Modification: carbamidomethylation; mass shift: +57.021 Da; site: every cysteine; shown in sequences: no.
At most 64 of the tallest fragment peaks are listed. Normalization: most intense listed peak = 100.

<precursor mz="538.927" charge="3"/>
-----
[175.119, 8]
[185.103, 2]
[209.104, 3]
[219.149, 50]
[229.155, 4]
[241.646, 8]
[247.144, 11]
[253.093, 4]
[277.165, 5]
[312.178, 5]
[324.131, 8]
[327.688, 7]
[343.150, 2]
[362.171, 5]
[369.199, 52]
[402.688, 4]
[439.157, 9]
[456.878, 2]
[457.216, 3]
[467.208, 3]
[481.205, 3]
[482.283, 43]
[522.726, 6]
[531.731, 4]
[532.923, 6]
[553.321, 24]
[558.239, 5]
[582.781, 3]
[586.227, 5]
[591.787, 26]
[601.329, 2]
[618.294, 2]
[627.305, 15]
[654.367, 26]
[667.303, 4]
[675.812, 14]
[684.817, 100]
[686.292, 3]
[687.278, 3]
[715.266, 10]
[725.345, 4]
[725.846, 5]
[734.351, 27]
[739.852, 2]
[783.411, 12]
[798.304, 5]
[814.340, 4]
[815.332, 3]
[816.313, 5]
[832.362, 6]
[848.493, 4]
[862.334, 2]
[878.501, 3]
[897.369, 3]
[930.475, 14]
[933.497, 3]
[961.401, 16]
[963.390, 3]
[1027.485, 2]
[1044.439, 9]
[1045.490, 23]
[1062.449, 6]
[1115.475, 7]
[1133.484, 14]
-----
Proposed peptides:
#1 FVDAHDFETALGHR - confident
Modifications: none
Intensity explained: 85%
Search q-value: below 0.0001
Protein match: 50S ribosomal protein L25 (rplY, A0A0D8FUX0)
Protein positions: 41-54
Species: Ferrimicrobium acidiphilum
Observed mass: 1613.759 Da
Cleavage: one end was not made by the enzyme
Annotated peaks: 175.119 -> y1 | 185.103 -> y3²⁺ | 209.104 -> int AH | 219.149 -> a2 | 241.646 -> y4²⁺ | 247.144 -> b2 | 253.093 -> int HD | 277.165 -> y5²⁺ | 312.178 -> y2 | 324.131 -> int DAH | 327.688 -> y6²⁺ | 343.150 -> b6²⁺ | 362.171 -> b3 | 369.199 -> y3 | 439.157 -> int DAHD | 456.878 -> y12³⁺ | 457.216 -> y12³⁺ 13C | 481.205 -> b8²⁺ | 482.283 -> y4 | 522.726 -> b9-H2O²⁺ | 531.731 -> b9²⁺ | 532.923 -> p-H2O³⁺ | 553.321 -> y5 | 558.239 -> b10-H2O²⁺ | 582.781 -> y10-H2O²⁺ | 591.787 -> y10²⁺ | 618.294 -> y11-H2O²⁺ | 627.305 -> y11²⁺ | 654.367 -> y6 | 675.812 -> y12-H2O²⁺ | 684.817 -> y12²⁺ | 725.345 -> y13-H2O²⁺ | 725.846 -> y13-H2O²⁺ 13C | 734.351 -> y13²⁺ | 783.411 -> y7 | 832.362 -> b7 | 930.475 -> y8 | 961.401 -> b8 | 1044.439 -> b9-H2O | 1062.449 -> b9 | 1115.475 -> b10-H2O | 1133.484 -> b10

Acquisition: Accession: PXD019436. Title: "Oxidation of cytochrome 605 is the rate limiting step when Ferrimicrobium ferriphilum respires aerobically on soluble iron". Species of origin: Ferrimicrobium acidiphilum DSM 19497. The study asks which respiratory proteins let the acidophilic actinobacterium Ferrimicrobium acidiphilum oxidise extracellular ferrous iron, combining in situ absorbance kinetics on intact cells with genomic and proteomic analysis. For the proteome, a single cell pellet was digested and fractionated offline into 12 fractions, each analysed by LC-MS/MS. Recorded for this sample: strain: DSM 19497; material: cells. Peptides were produced with trypsin as the protease. Tandem mass spectra were obtained on Orbitrap Fusion by means of HCD fragmentation.